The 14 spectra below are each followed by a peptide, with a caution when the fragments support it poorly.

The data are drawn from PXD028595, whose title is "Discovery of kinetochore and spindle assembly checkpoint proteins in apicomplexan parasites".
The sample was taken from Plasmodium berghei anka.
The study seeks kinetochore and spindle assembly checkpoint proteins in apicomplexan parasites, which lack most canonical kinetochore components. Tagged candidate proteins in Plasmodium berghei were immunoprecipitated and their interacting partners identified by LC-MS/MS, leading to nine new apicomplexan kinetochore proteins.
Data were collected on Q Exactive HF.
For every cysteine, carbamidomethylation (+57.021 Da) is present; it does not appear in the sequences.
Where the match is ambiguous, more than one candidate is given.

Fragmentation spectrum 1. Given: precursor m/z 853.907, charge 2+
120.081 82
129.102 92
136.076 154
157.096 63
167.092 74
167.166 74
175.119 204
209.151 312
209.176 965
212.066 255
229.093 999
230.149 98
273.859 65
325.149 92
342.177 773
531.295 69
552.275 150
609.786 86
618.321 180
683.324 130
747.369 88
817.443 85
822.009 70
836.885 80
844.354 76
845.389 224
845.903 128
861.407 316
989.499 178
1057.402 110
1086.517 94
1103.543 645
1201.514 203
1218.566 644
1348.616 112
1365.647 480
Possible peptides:
  NNLFN(deam)NKNESNLER 99%
Ion assignments: b(2) (229.093); b(3) (342.177); y(9) (1103.543); y(10) (1218.566); y(11) (1365.647); y(7) (861.407); b(2)-NH3 (212.066); parent-NH3(2+) (845.389); y(1) (175.119); y(5) (618.321); y(8) (989.499); y(9)(2+) (552.275); y(11)(2+) (683.324); parent-NH3(2+) 13C (845.903); y(11)-NH3 (1348.616); y(9)-NH3 (1086.517); b(3)-NH3 (325.149); y(6) (747.369); y(10)(2+) (609.786); Imm-F (120.081)

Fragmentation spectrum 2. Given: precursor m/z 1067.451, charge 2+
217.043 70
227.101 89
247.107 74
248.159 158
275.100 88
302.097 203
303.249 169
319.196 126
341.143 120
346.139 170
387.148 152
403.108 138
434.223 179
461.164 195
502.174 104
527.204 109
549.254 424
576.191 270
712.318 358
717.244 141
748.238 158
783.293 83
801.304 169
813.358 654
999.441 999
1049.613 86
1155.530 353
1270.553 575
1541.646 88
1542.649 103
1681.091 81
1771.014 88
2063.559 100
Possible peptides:
  QYAN(deam)DN(deam)GVDGVWTYDDATK 60%
  Q(deam)YAN(deam)DNGVDGVWTYDDATK 25%
  Q(deam)YANDN(deam)GVDGVWTYDDATK 15%
The peaks do not settle the modification site.
Ion assignments, assuming the first: y(8) (999.441); y(7) (813.358); y(11) (1270.553); y(5) (549.254); y(6) (712.318); y(10) (1155.530); b(5)-NH3 (576.191); int AN(deam)D (302.097); b(4)-NH3 (461.164); y(4) (434.223); b(3)-NH3 (346.139); y(2) (248.159); b(7)-NH3 (748.238); int DN(deam)GV (387.148); int N(deam)DN(deam)G (403.108); y(3) (319.196); b(2)-NH3 (275.100)

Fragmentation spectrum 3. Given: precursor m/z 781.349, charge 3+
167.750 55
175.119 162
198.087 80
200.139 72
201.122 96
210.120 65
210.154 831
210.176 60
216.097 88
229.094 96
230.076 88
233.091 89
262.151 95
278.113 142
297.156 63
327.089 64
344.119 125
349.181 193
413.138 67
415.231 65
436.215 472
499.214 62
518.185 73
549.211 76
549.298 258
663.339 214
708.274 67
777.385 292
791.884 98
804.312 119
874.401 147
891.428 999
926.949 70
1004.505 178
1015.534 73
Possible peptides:
  YNDNN(deam)SISSNNNINNNLSSSR 20%
  YNDNNSISSN(deam)NNINNNLSSSR 20%
  YNDN(deam)NSISSNNNINNNLSSSR 20%
  YNDNNSISSNNN(deam)INNNLSSSR 15%
The peaks do not settle the modification site.
Ion assignments, assuming the first: y(8) (891.428); y(4) (436.215); y(7) (777.385); y(5) (549.298); y(6) (663.339); y(3) (349.181); y(9) (1004.505); y(1) (175.119); y(8)-NH3 (874.401); b(2) (278.113); int NDN (344.119); b(7)-H2O (804.312); int NN (229.094); int SI (201.122); y(2) (262.151); int ND (230.076)

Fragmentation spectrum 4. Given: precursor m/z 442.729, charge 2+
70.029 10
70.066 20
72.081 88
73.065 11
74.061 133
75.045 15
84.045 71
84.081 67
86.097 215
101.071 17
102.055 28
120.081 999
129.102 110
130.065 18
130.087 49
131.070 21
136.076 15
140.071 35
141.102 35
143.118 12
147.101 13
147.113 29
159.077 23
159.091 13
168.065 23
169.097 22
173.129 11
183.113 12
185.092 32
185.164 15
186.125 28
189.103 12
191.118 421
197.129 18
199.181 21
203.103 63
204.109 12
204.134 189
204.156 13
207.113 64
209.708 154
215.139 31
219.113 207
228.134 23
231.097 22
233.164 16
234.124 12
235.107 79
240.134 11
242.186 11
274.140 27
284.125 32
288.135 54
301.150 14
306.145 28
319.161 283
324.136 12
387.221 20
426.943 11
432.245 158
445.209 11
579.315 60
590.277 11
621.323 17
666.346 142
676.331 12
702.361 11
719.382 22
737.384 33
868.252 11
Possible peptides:
  FAQ(deam)YNLK 70%
  FAQYN(deam)LK 30%
The peaks do not settle the modification site.
Ion assignments, assuming the first: Imm-F (120.081); a(2) (191.118); Imm-L/I (86.097); b(2) (219.113); y(5) (666.346); y(1)-H2O (129.102); Imm-K-NH3 (84.081); y(1)-NH3 (130.087); y(6) (737.384); y(1) (147.113); int NL (228.134); Imm-Y (136.076); y(2)-H2O (242.186)

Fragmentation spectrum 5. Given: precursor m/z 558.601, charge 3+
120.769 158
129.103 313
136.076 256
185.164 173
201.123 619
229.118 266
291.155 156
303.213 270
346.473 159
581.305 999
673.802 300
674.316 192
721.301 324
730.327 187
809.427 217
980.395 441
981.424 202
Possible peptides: unknown

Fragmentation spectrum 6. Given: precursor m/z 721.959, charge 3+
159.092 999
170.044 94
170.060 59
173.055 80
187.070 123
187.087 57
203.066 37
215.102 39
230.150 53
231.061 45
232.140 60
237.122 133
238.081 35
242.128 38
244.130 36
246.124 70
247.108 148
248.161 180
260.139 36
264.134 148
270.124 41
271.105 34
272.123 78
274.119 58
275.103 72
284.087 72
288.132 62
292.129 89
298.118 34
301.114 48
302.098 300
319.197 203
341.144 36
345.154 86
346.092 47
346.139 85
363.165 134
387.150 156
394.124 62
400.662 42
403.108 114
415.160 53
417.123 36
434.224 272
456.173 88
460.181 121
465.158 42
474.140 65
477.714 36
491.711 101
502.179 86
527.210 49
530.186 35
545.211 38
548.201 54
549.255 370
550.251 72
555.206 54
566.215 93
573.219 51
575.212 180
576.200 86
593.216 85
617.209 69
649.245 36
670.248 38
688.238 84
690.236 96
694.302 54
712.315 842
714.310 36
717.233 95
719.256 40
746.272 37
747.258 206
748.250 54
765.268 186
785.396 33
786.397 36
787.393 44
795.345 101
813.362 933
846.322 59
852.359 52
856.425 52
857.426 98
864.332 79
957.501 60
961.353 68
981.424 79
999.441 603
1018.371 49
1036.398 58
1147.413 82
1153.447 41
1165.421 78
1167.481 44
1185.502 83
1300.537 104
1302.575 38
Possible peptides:
  QYAN(deam)DN(deam)GVDGEWTYDDATK 98%
Ion assignments: Imm-W (159.092); y(7) (813.362); y(6) (712.315); y(8) (999.441); y(5) (549.255); int AN(deam)D (302.098); y(4) (434.224); b(7)-H2O (747.258); y(3) (319.197); b(7) (765.268); y(2) (248.161); b(5)-H2O (575.212); int DN(deam)GV (387.150); a(2) (264.134); b(3) (363.165); int AN(deam) (187.070); b(4)-H2O (460.181); int N(deam)DN(deam)G (403.108); y(11) (1300.537); y(8)-NH3(2+) (491.711); y(7)-H2O (795.345); b(6)-H2O (690.236); int WTYD (566.215); b(2) (292.129); b(3)-H2O (345.154); b(5)-NH3 (576.200); b(3)-NH3 (346.139); b(5) (593.216); y(10) (1185.502); b(11)-H2O (1147.413); int N(deam)G (173.055); b(8) (864.332); y(8)-H2O (981.424); b(11) (1165.421); int N(deam)GV (272.123); y(5) 13C (550.251); b(2)-NH3 (275.103); b(9)-H2O (961.353); int WT (288.132); int YDD (394.124); b(8)-H2O (846.322); b(10) (1036.398); b(2)-H2O (274.119); y(6)-H2O (694.302); b(7)-NH3 (748.250); y(2)-H2O (230.150); int N(deam)DN(deam) (346.092); int N(deam)D (231.061); y(10)-H2O (1167.481); int YAN(deam)D (465.158); int WT-H2O (270.124); int VD (215.102); int N(deam)D-CO (203.066); int WT-CO (260.139); int AN(deam)DN(deam) (417.123)

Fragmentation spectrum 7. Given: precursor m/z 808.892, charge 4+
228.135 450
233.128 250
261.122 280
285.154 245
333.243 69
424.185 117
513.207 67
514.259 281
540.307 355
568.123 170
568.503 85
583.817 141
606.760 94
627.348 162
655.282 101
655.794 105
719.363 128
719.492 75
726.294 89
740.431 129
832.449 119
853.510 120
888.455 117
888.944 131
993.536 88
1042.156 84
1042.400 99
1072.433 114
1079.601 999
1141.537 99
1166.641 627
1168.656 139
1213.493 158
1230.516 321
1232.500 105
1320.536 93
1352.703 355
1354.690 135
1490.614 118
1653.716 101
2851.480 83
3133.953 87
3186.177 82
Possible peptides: no confident match

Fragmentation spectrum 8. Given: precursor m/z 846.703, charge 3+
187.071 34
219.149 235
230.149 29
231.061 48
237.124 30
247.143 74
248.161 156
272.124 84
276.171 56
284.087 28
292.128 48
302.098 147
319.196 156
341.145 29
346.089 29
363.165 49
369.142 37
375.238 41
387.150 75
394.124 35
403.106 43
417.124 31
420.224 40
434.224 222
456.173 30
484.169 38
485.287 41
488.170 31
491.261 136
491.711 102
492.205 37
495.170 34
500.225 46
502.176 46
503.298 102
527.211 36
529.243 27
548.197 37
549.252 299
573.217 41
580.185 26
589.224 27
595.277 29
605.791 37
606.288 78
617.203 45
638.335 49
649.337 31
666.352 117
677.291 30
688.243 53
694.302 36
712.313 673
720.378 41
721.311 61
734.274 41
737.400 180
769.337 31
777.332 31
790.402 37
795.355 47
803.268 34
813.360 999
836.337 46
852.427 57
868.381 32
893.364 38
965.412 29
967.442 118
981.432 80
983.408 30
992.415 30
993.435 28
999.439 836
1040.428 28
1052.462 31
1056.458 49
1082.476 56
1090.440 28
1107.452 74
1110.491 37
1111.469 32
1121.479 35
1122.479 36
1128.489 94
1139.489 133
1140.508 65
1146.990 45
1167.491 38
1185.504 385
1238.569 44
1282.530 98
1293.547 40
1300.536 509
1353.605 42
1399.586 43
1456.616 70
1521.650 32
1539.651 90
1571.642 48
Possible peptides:
  VFKQYAN(deam)DN(deam)GVDGEWTYDDATK 99%
Ion assignments: y(7) (813.360); y(8) (999.439); y(6) (712.313); y(11) (1300.536); y(10) (1185.504); y(5) (549.252); a(2) (219.149); y(4) (434.224); b(6) (737.400); y(2) (248.161); y(3) (319.196); int AN(deam)D (302.098); int KQYA (491.261); b(10) (1139.489); b(8) (967.442); b(5) (666.352); y(8)-NH3(2+) (491.711); b(4) (503.298); y(11)-H2O (1282.530); y(9) (1128.489); b(14) (1539.651); int N(deam)GV (272.124); y(8)-H2O (981.432); int DN(deam)GV (387.150); b(2) (247.143); y(13) (1456.616); b(10) 13C (1140.508); b(7) (852.427); int FK (276.171); b(9) (1082.476); int QYA (363.165); int N(deam)D (231.061); y(14) (1571.642); int QY (292.128); y(7)-H2O (795.355); y(8)(2+) (500.225); b(11) (1238.569); int N(deam)DN(deam)G (403.106); y(12) (1399.586); b(12) (1353.605); b(3) (375.238); b(4)-H2O (485.287); b(6)-NH3 (720.378); int KQY (420.224); y(10)-H2O (1167.491); y(8)-NH3(2+) 13C (492.205); b(10)-NH3 (1122.479); y(6)-H2O (694.302); b(10)-H2O (1121.479); int YDD (394.124); int AN(deam) (187.071); int TYDD (495.170); y(9)-NH3 (1111.469); b(14)-H2O (1521.650); int DGEW (488.170); y(14)-H2O(2+) (777.332); b(5)-NH3 (649.337); int AN(deam)DN(deam) (417.124); b(12)(2+) (677.291); y(2)-H2O (230.149); int N(deam)DN(deam) (346.089)

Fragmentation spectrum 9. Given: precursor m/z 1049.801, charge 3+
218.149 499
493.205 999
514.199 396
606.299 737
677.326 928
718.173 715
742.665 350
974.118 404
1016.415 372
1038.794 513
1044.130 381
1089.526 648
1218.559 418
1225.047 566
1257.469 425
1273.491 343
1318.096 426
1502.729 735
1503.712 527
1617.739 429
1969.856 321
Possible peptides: none found

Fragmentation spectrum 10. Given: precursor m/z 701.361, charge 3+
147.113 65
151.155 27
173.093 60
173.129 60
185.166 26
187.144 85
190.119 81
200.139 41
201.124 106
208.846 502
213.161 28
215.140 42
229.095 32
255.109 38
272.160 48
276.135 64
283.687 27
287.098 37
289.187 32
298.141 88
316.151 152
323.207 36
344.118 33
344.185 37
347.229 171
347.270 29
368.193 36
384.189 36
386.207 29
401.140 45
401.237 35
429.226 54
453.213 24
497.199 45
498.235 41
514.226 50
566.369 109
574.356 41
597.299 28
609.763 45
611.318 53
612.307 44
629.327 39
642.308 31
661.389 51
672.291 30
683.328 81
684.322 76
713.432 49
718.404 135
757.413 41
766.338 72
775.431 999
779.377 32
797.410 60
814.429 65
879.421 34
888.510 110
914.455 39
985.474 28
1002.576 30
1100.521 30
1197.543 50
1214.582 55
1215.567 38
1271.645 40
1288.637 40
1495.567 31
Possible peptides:
  ISDIGNTLGNN(deam)NIGGSNISIK 60%
  ISDIGNTLGN(deam)NNIGGSNISIK 30%
  ISDIGNTLGNNN(deam)IGGSNISIK 5%
The peaks do not settle the modification site.
Ion assignments, assuming the first: y(8) (775.431); y(3) (347.229); b(3) (316.151); y(7) (718.404); y(9) (888.510); b(2) (201.124); b(3)-H2O (298.141); int TL-CO (187.144); b(7)-H2O (683.328); b(7)-NH3 (684.322); b(8) (814.429); y(1) (147.113); a(2) (173.129); b(8)-NH3 (797.410); y(6) (661.389); b(12)-NH3 (1197.543); int TLG (272.160); int GNN(deam)N (401.140); int TL (215.140); y(5) (574.356); y(8)-H2O (757.413); y(13) (1288.637); int GNN(deam) (287.098); int NN(deam)N (344.118); b(11) (1100.521); int IGNT (386.207)

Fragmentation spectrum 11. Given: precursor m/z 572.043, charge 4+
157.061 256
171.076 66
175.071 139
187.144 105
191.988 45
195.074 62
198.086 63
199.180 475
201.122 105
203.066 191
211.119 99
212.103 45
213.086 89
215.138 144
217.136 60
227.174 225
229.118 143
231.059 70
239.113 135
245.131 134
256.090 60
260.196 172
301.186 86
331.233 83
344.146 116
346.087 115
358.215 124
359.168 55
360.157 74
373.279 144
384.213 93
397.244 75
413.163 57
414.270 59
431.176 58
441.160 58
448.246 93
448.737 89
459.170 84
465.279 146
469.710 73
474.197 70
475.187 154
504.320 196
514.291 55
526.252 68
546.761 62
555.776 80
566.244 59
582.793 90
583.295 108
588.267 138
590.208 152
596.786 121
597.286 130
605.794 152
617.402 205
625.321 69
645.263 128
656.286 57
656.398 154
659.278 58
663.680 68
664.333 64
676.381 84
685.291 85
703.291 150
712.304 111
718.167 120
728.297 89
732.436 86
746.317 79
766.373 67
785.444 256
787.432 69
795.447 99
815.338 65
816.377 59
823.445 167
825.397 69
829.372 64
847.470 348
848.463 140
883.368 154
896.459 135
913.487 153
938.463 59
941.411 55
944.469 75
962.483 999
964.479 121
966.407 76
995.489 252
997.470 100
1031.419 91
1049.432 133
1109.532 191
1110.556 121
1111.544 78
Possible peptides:
  IITHPNFN(deam)GNTLDN(deam)DIMLIK 95%
Ion assignments: y(8) (962.483); a(2) (199.180); b(9) (995.489); b(2) (227.174); y(5) (617.402); y(4) (504.320); b(10) (1109.532); y(2) (260.196); b(7) (823.445); int N(deam)DIM (475.187); b(11)(2+) (605.794); b(4) (465.279); y(3) (373.279); b(11)-NH3(2+) (597.286); int PNFN(deam)GN (645.263); int IML (358.215); b(11)-H2O(2+) (596.786); int LDN(deam) (344.146); int DN(deam)D (346.087); y(3)(2+) (187.144); a(7) (795.447); y(6) (732.436); b(6) (676.381); int LDN(deam)D (459.170); y(8)-H2O (944.469); int DIM (360.157); int PNFN(deam) (474.197); b(10)-NH3(2+) (546.761); b(8) (938.463); int PNF (359.168)

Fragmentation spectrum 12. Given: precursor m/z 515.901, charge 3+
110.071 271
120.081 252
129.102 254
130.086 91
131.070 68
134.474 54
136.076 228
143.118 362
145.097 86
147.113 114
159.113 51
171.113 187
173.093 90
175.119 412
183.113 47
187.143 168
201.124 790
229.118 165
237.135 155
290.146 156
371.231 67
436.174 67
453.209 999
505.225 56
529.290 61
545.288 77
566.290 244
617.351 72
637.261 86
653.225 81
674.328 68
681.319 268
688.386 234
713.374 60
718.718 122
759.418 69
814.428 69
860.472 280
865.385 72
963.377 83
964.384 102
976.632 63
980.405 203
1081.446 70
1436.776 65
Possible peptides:
  N(deam)LVHNNGDDIYDR 95%
Ion assignments: y(3) (453.209); a(2) (201.124); y(1) (175.119); Imm-H (110.071); y(5) (681.319); y(4) (566.290); Imm-Y (136.076); b(9) (980.405); b(2) (229.118); y(2) (290.146); int VH (237.135); b(9)-NH3 (963.377); b(8) (865.385); y(9) (1081.446)

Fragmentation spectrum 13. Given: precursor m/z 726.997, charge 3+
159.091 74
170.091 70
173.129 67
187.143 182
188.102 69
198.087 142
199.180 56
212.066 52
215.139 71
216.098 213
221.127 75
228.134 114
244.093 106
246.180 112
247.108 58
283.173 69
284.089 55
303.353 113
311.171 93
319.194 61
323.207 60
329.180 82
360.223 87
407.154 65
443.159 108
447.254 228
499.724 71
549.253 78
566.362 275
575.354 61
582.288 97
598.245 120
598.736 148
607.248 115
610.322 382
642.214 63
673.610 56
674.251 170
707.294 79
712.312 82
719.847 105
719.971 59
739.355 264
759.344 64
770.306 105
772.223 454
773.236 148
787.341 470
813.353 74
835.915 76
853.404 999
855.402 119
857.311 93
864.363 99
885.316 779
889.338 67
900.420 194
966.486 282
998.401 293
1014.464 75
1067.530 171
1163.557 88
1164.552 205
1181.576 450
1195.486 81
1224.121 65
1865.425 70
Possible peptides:
  KCDS(ph)SNLINTLNEYSNVK 70%
  KCDSS(ph)NLINTLNEYSNVK 30%
The peaks do not settle the modification site.
Ion assignments, assuming the first: y(7) (853.404); b(7) (885.316); b(7)-H3PO4 (787.341); b(6) (772.223); y(10) (1181.576); y(5) (610.322); b(8) (998.401); y(8) (966.486); y(6) (739.355); y(4) (447.254); int NT (216.098); y(10)-NH3 (1164.552); b(8)-H3PO4 (900.420); int TL-CO (187.143); y(9) (1067.530); b(6)-H3PO4 (674.251); b(6) 13C (773.236); b(10)-NH3(2+) (598.736); int NT-H2O (198.087); b(10)-H2O(2+) (598.245); b(10)(2+) (607.248); int NL (228.134); y(2) (246.180); b(7)(2+) (443.159); int NE (244.093); y(10)-H2O(2+) (582.288); a(7) (857.311); int INT-H2O (311.171); y(10)-H2O (1163.557); y(3) (360.223); int INT (329.180); b(10)-H2O (1195.486); b(9)-H3PO4 (1014.464); int TL (215.139); int NT-CO (188.102); int NEY (407.154)

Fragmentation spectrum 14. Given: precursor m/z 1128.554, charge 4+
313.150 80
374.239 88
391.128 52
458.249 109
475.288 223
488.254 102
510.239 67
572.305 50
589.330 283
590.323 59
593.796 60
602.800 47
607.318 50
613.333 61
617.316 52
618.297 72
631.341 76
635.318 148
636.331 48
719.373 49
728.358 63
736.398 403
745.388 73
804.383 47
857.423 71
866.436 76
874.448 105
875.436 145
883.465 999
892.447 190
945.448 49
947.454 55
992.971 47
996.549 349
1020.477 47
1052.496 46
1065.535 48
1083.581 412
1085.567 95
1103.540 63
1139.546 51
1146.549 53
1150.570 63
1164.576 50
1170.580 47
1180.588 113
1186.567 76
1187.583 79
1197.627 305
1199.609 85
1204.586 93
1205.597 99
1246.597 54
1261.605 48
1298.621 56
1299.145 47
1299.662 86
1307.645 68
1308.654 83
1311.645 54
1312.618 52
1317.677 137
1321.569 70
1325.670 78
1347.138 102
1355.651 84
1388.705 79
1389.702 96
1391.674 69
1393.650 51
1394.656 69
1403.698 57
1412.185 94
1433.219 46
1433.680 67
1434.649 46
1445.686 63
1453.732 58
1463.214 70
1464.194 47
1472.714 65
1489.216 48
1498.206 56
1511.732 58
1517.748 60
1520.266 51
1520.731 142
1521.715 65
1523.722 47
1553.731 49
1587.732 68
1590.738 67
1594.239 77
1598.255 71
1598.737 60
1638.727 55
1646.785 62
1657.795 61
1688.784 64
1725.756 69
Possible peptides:
  EKPYLNFPNTIAEEDQLQTLHNNLTDM(ox)QNSIFFNTINK 98%
Ion assignments: y(7) (883.465); y(9) (1083.581); y(6) (736.398); y(8) (996.549); y(10) (1197.627); y(5) (589.330); y(4) (475.288); b(7) (892.447); int PYLNF (635.318); b(7)-NH3 (875.436); b(11) (1317.677); y(10)-NH3 (1180.588); y(4)-NH3 (458.249); b(7)-H2O (874.448); int PYLN (488.254); b(23)-NH3(2+) (1347.138); b(10) 13C (1205.597); b(12) 13C (1389.702); b(9)-H2O (1085.567); b(24)(2+) (1412.185); b(10) (1204.586); y(3) (374.239); b(11)-H2O (1299.662); b(23)(2+) (1355.651); y(11)-NH3 (1308.654); int PNT (313.150); b(10)-NH3 (1187.583); b(12) (1388.705); y(11) (1325.670); b(10)-H2O (1186.567); y(7)-NH3 (866.436); b(5) (631.341); b(6) (745.388); y(13) (1587.732); y(11)-H2O (1307.645); int FFNT (510.239); y(12) (1472.714); y(14) (1688.784); b(6)-NH3 (728.358); b(9) (1103.540); b(14) (1646.785); b(28)(2+) (1657.795); b(5)-H2O (613.333); b(13) (1517.748); b(10)-H2O(2+) (593.796); y(10)-H2O(2+) (590.323); b(26)-NH3(2+) (1511.732); b(25)-H2O(2+) (1453.732); b(24)-NH3(2+) (1403.698); b(22)(2+) (1298.621); y(22)(2+) (1311.645); y(21)-NH3(2+) (1246.597); int DM(ox)Q (391.128); b(26)(2+) (1520.266); y(5)-NH3 (572.305); b(20)-NH3(2+) (1164.576); y(26)-NH3(2+) (1553.731); y(6)-NH3 (719.373); b(16)(2+) (945.448); int PYLNF 13C (636.331); y(25)-NH3(2+) (1489.216); y(13)-CH4SO (1523.722); b(10)(2+) (602.800); b(17)-H2O(2+) (992.971); y(24)(2+) (1433.219)